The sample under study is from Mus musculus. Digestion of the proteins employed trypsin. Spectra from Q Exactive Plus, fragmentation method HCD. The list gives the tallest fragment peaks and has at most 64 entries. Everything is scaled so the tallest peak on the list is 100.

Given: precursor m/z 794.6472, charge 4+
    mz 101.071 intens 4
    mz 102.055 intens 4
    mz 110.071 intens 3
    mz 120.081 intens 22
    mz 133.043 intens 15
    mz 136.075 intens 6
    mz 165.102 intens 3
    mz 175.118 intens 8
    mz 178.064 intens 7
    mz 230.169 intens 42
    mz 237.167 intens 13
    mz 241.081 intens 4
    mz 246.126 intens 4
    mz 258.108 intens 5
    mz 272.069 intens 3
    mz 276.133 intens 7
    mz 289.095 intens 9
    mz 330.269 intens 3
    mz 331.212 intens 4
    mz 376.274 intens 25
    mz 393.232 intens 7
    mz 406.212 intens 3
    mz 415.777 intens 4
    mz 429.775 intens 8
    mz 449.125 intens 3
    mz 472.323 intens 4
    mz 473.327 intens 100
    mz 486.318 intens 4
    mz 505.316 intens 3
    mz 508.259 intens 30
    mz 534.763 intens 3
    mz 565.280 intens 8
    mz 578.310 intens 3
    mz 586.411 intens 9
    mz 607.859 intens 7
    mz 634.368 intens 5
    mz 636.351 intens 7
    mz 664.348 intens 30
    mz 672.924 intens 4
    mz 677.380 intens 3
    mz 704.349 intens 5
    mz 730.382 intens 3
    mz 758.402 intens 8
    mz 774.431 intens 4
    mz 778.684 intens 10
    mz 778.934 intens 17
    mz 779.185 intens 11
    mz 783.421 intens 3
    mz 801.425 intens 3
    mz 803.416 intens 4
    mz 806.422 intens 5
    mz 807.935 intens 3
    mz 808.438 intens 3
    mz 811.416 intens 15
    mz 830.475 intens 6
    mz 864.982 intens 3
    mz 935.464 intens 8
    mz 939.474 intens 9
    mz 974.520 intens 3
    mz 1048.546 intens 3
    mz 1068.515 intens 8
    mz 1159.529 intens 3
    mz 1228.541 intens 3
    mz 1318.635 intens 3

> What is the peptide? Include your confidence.
[TMT6plex]-YN[Deamidated]GVFQEC[Carbamidomethyl]C[Carbamidomethyl]QAEDK[TMT6plex]GAC[Carbamidomethyl]LLPK[TMT6plex]
Conf.: 99%

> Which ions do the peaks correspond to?
y(2) 473.327 | intact tag 230.169 | b(2) 508.259 | b(4) 664.348 | y(1) 376.274 | immonium F 120.081 | immonium C(cam) 133.043 | b(5) 811.416 | y(2)++ 237.167 | b(6) 939.474 | y(3) 586.411 | int(C[Carbamidomethyl]Q) 289.095 | b(3) 565.280 | b(7) 1068.515 | b(1) 393.232 | int(FQ) 276.133 | a(4) 636.351 | y(11)++ 830.475 | immonium Y 136.075 | int(QE) 258.108 | immonium E 102.055 | y(8)++ 672.924 | immonium Q 101.071 | int(C[Carbamidomethyl]C[Carbamidomethyl]Q) 449.125 | y(13)++ 974.520 | b(8) 1228.541 | a(5) 783.421

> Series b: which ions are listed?
b1, b2, b3, b4, b5, b6, b7 and b8.

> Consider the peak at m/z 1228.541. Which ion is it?
m/z 1228.541 is b(8): the first 8 residues (YNGVFQEC), charge 1+.

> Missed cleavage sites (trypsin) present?
1, on the C-terminal side of K14.

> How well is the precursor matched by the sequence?
The error is -5.0 ppm, given a calculated m/z of 794.6512.